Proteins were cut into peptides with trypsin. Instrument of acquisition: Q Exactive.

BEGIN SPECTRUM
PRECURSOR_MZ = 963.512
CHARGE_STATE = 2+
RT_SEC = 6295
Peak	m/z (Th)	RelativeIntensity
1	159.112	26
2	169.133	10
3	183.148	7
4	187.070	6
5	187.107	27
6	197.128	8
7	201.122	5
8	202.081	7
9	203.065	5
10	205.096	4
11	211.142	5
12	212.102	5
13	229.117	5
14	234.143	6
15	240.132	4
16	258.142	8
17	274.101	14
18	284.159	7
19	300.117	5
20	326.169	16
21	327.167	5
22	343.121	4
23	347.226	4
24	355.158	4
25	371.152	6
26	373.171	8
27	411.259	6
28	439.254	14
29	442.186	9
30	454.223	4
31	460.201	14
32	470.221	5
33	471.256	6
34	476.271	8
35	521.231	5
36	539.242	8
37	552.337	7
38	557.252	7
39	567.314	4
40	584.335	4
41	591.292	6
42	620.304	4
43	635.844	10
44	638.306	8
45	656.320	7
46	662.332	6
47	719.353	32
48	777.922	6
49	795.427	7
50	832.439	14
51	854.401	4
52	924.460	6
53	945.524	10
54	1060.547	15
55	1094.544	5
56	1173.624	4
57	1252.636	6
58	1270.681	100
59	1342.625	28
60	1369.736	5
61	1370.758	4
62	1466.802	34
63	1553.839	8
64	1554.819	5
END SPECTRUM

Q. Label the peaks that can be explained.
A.
234.143  y2
347.226  y3
476.271  y4
591.292  y5
662.332  y6
719.353  y7
832.439  y8
945.524  y9
1060.547  y10
1173.624  y11
1270.681  y12
635.844  y12^2
1369.736  y13
1466.802  y14
1553.839  y15
187.107  b2
258.142  b3
373.171  b4
460.201  b5
557.252  b6
656.320  b7
240.132  b3-H2O
355.158  b4-H2O
442.186  b5-H2O
539.242  b6-H2O
638.306  b7-H2O
159.112  a2
169.133  int PV-CO
183.148  int PI-CO
187.070  int AD
197.128  int PV
201.122  int LS
203.065  int DS
211.142  int PI
229.117  int ID
274.101  int ADS
284.159  int SPV
300.117  int DSP
326.169  int PID
371.152  int ADSP
439.254  int PIDI
552.337  int PIDII

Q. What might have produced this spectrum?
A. SVADSPVPIDIIGADELSK
P(correct): 0.99

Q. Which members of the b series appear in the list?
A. b2, b3, b4, b5, b6 and b7.

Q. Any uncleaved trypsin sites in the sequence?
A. It has none.

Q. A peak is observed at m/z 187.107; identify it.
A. You are looking at b2 at m/z 187.107, which corresponds to the first 2 residues (SV), charge 1+.